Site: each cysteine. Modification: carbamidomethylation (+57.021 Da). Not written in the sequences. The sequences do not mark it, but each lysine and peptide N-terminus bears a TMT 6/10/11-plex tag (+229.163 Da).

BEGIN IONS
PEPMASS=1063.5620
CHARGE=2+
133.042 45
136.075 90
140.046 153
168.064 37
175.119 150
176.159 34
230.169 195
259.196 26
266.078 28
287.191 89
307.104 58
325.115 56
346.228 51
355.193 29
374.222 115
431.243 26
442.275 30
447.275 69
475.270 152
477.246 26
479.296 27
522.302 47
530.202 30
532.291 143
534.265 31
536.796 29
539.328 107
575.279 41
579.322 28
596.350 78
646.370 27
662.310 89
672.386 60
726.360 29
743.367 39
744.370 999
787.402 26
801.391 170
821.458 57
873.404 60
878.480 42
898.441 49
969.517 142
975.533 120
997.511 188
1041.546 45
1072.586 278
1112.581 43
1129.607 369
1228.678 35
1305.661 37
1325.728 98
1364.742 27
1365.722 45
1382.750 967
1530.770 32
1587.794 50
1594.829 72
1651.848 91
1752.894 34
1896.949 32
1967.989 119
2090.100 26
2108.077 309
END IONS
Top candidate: GSTGPDGPVGPPGPQGPPGLR
Chance of being right: 99%
Modifications: only the fixed ones
Precursor mass error: -1.2 ppm
Residues the ladder does not order: P5-D6, P14-Q15, P18-L20
Annotation: 175.119 = y1+; 230.169 = cleaved tag; 259.196 = a1+; 287.191 = b1+; 346.228 = a2+; 374.222 = b2+; 442.275 = y4+; 447.275 = a3+; 475.270 = b3+; 477.246 = internal PPGPQ; 522.302 = y5-NH3+; 532.291 = b4+; 534.265 = internal PPGPQG; 536.796 = y11++; 539.328 = y5+; 579.322 = y6-NH3+; 596.350 = y6+; 726.360 = b6-H2O+; 744.370 = b6+; 801.391 = b7+; 821.458 = y8+; 878.480 = y9+; 898.441 = b8+; 969.517 = a9+; 975.533 = y10+; 997.511 = b9+; 1072.586 = y11+; 1112.581 = y12-NH3+; 1129.607 = y12+; 1228.678 = y13+; 1305.661 = b13+; 1325.728 = y14+; 1365.722 = y15-NH3+; 1382.750 = y15+; 1530.770 = b15+; 1587.794 = b16+; 1594.829 = y17+; 1651.848 = y18+; 1752.894 = y19+

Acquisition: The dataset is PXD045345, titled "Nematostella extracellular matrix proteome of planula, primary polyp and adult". Organism(s): Nematostella vectensis. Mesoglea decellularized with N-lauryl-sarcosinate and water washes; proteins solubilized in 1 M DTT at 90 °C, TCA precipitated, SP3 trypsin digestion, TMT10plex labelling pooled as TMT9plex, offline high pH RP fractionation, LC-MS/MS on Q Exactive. Conditions of this sample: material: decellularized mesoglea (extracellular matrix). Digested with trypsin. Instrument | Q Exactive.